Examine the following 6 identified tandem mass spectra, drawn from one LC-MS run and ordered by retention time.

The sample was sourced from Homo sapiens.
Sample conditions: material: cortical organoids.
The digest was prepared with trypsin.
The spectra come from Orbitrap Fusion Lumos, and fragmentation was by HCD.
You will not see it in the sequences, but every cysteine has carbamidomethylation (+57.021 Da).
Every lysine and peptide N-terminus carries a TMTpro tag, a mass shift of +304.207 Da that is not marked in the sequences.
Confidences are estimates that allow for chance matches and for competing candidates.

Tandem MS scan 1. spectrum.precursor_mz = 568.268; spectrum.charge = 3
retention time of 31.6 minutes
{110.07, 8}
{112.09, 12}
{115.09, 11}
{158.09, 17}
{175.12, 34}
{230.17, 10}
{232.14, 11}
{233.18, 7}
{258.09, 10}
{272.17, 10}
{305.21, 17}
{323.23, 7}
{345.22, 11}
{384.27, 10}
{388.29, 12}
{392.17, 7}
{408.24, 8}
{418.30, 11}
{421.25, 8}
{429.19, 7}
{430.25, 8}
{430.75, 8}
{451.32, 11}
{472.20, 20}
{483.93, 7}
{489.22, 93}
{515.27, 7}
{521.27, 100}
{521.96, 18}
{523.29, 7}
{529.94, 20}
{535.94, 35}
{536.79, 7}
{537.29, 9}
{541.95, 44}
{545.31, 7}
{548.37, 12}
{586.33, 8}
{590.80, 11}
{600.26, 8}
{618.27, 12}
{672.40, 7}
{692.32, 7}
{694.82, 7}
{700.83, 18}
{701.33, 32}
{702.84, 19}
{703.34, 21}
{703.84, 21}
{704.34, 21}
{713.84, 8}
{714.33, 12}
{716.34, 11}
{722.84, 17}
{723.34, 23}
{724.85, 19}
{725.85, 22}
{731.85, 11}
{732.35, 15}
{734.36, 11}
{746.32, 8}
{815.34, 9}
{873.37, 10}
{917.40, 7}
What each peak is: 175.12 y1; 232.14 y2; 392.17 y3; 489.22 y4; 618.27 y5; 746.32 y6; 418.30 b1; 345.22 b3++; 158.09 y1-NH3; 472.20 y4-NH3; 600.26 y5-H2O; 815.34 y7-H3PO4; 672.40 b3-NH3; 430.25 b5-H3PO4++; 112.09 immonium R-NH3; 305.21 cleaved tag; 430.75 b5-H3PO4++ 13C
Best candidate: IRDTS[Phospho]QEPCGR
Assignment confidence: 90%
Alternatives: IRDT[Phospho]SQEPCGR, probability 10%
The doubt is over which residue is modified.
Explained intensity: 29%; Taxon: Homo sapiens; Observed mass: 1701.782 Da

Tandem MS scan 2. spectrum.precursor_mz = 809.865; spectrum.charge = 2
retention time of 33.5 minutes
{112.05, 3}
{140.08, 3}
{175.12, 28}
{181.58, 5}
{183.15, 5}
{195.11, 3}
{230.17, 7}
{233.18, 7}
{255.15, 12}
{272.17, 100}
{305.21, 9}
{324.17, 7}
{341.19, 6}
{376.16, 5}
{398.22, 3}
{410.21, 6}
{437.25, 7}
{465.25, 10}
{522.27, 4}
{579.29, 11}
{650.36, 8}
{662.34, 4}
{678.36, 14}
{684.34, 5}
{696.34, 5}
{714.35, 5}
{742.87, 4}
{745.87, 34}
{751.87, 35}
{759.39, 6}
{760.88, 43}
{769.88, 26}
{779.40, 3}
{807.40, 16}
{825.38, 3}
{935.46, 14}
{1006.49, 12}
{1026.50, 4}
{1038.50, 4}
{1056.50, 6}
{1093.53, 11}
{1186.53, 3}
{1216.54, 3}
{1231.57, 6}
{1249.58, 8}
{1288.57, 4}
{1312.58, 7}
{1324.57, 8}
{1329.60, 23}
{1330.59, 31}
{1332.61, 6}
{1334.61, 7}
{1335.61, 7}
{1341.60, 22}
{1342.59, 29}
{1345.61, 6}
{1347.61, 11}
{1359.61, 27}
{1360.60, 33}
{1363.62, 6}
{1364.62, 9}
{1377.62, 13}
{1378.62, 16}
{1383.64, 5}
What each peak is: 175.12 y1; 272.17 y2; 465.25 b1; 522.27 b2; 579.29 b3; 678.36 b4; 807.40 b5; 935.46 b6; 1006.49 b7; 1093.53 b8; 255.15 y2-NH3; 341.19 y3-H3PO4; 714.35 y7-H3PO4; 1056.50 y11-H3PO4; 1249.58 b10-H3PO4; 437.25 a1; 650.36 a4; 779.40 a5; 760.88 precursor-H3PO4++; 305.21 cleaved tag
Best candidate: CGGVEQASSS[Phospho]PR
Assignment confidence: 98%
Alternatives: none found
Explained intensity: 41%; Taxon: Homo sapiens; Observed mass: 1617.715 Da

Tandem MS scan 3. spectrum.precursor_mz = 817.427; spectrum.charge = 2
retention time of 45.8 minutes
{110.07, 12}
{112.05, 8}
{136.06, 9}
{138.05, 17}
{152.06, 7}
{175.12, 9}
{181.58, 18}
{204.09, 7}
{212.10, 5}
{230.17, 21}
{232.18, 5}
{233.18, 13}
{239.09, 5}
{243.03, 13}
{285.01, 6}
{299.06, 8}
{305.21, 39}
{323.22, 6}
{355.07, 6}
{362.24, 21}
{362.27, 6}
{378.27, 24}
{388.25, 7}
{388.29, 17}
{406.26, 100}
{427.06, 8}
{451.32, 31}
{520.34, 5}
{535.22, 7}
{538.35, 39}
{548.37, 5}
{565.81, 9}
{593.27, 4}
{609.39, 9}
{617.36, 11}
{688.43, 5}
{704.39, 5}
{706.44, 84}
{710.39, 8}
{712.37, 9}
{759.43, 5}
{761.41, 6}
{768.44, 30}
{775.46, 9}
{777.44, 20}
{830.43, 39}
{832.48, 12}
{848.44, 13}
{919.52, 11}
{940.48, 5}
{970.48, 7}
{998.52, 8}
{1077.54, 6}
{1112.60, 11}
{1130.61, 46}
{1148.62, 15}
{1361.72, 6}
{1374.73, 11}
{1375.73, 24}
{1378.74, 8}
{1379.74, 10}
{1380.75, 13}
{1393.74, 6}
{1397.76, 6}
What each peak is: 451.32 y1; 538.35 y2; 609.39 y3; 706.44 y4; 406.26 b1; 617.36 b3; 704.39 b4; 761.41 b5; 520.34 y2-H2O; 688.43 y4-H2O; 775.46 y5-H3PO4; 832.48 y6-H3PO4; 919.52 y7-H3PO4; 1130.61 y9-H3PO4; 565.81 y9-H3PO4++; 830.43 b6-H3PO4; 998.52 b8-H3PO4; 378.27 a1; 768.44 precursor-H3PO4++; 212.10 int(PN); 305.21 cleaved tag
Best candidate: TPNSGS[Phospho]PASK
Assignment confidence: 99%
Alternatives: none found
Explained intensity: 55%; Taxon: Homo sapiens; Observed mass: 1632.839 Da

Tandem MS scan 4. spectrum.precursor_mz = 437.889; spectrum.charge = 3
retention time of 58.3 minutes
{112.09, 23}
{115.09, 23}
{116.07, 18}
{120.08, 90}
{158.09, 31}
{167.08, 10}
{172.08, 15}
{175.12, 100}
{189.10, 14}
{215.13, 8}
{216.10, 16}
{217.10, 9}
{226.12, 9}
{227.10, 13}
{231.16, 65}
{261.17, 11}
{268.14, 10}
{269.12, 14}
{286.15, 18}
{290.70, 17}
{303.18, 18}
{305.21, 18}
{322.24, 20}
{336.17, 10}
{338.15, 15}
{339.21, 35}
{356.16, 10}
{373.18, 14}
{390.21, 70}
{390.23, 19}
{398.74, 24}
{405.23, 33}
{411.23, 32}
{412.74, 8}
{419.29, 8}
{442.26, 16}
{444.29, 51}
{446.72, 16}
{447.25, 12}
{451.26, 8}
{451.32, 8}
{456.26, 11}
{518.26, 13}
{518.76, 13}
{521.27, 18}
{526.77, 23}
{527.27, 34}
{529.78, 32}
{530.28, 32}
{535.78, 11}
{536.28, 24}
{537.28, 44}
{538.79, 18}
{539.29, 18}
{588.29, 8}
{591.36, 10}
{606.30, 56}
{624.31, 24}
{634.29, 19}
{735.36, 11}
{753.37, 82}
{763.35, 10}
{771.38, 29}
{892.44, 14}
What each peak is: 175.12 y1; 303.18 y2; 390.21 y3; 537.28 y4; 231.16 b1++; 158.09 y1-NH3; 286.15 y2-NH3; 373.18 y3-NH3; 606.30 y5-H3PO4; 753.37 y6-H3PO4; 591.36 b2-NH3; 339.21 b3-H3PO4++; 412.74 b4-H3PO4++; 456.26 b5-H3PO4++; 405.23 precursor-H3PO4+++; 216.10 int(SQ); 112.09 immonium R-NH3; 120.08 immonium F; 305.21 cleaved tag
Best candidate: RFS[Phospho]FSQR
Assignment confidence: 99%
Alternatives: none found
Explained intensity: 49%; Taxon: Homo sapiens; Observed mass: 1310.645 Da

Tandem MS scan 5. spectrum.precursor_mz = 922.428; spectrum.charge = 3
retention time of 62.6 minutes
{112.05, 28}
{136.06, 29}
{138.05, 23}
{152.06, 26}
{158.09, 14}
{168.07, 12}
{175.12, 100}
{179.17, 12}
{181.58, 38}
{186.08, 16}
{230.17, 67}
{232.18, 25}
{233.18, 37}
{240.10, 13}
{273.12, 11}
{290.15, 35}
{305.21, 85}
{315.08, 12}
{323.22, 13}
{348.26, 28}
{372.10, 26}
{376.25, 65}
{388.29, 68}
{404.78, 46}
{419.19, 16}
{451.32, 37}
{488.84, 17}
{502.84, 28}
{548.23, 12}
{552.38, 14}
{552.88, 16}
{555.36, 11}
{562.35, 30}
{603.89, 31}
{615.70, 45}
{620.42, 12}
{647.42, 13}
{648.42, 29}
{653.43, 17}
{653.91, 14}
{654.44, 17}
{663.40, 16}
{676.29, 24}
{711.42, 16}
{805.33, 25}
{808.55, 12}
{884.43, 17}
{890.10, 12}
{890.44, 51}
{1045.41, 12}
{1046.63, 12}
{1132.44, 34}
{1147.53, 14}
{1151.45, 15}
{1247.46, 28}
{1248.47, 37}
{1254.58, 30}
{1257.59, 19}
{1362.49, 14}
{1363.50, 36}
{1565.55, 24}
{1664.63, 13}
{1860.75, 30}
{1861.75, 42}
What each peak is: 175.12 y1; 290.15 y2; 419.19 y3; 548.23 y4; 676.29 y5; 805.33 y6; 376.25 b1; 808.55 b2; 404.78 b2++; 502.84 b4++; 552.38 b5++; 158.09 y1-NH3; 273.12 y2-NH3; 1045.41 y8-H2O; 1132.44 y9-H3PO4; 1247.46 y10-H3PO4; 1362.49 y11-H3PO4; 348.26 a1; 305.21 cleaved tag; 552.88 b5++ 13C; 1248.47 y10-H3PO4 13C
Best candidate: AKPVVSDDDS[Phospho]EEEQEEDR
Assignment confidence: 99%
Alternatives: none found
Explained intensity: 38%; Taxon: Homo sapiens; Observed mass: 2764.262 Da

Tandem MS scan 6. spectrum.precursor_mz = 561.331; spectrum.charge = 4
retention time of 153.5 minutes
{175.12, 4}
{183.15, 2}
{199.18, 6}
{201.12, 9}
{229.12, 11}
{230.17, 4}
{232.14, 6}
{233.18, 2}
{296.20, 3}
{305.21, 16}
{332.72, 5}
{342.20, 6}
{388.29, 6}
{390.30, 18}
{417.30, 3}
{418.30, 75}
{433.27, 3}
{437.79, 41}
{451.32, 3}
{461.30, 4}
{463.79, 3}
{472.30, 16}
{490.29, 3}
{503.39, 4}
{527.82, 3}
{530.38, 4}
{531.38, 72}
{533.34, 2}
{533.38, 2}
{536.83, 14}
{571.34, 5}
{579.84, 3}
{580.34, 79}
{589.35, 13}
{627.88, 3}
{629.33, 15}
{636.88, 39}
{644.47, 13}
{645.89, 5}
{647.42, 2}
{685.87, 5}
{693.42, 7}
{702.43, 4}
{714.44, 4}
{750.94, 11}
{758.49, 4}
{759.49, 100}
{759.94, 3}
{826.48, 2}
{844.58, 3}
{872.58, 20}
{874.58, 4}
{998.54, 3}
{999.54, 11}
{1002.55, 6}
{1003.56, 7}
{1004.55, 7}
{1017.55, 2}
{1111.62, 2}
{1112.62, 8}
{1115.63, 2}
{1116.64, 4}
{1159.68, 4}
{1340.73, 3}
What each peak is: 175.12 y1; 232.14 y2; 332.72 y3++; 874.58 y5; 437.79 y5++; 629.33 y8++; 685.87 y9++; 418.30 b1; 531.38 b2; 644.47 b3; 759.49 b4; 872.58 b5; 647.42 y3-NH3; 472.30 y6-H3PO4++; 536.83 y7-H3PO4++; 1159.68 y8-H3PO4; 580.34 y8-H3PO4++; 636.88 y9-H3PO4++; 693.42 y10-H3PO4++; 750.94 y11-H3PO4++; 390.30 a1; 503.39 a2; 844.58 a5; 201.12 int(IS); 229.12 int(LD); 342.20 int(ILD); 305.21 cleaved tag
Best candidate: IILDLISES[Phospho]PIKGR
Assignment confidence: 99%
Alternatives: none found
Explained intensity: 79%; Taxon: Homo sapiens; Observed mass: 2241.295 Da